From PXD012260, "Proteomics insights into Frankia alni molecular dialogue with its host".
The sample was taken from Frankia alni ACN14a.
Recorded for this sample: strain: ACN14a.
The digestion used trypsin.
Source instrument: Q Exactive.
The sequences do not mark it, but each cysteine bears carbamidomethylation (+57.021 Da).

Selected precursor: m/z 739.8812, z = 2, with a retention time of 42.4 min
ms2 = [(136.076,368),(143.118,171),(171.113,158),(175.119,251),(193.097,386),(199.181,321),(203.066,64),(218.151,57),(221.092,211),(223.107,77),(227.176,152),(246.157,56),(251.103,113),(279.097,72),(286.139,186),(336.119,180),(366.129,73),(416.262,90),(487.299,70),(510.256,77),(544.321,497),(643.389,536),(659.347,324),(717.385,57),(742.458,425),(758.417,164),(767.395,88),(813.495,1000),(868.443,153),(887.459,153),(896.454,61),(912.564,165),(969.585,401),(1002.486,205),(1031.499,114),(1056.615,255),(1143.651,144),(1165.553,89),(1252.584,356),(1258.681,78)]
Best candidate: GYDSSGVAVVGAGALR
Chance of being right: 99%
Modified residues: none
Calculated mass: 1477.7525 Da
Backbone bonds with an ion: 12 of 15
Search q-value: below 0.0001
Taxon: Frankia alni
Neutral mass: 1477.748 Da
Residues the ladder does not order: G1-Y2, G13-L15
Peak labels: imm Y 136.08, y1 175.12, a2 193.10, internal DS 203.07, b2 221.09, internal YD-CO 251.10, internal YD 279.10, b3 336.12, internal YDS 366.13, y4 416.26, y5 487.30, y6 544.32, y7 643.39, y8 742.46, y9 813.50, y10 912.56, y11 969.59, y12 1056.62, y13 1143.65, y14 1258.68
Likely co-fragmented peptide: GLDYYTGTVYEAK/2 at m/z 740.35, with b2 171.11, y2 218.15, b3 286.14, y4 510.26, y7 767.40, y8 868.44, y9 1031.50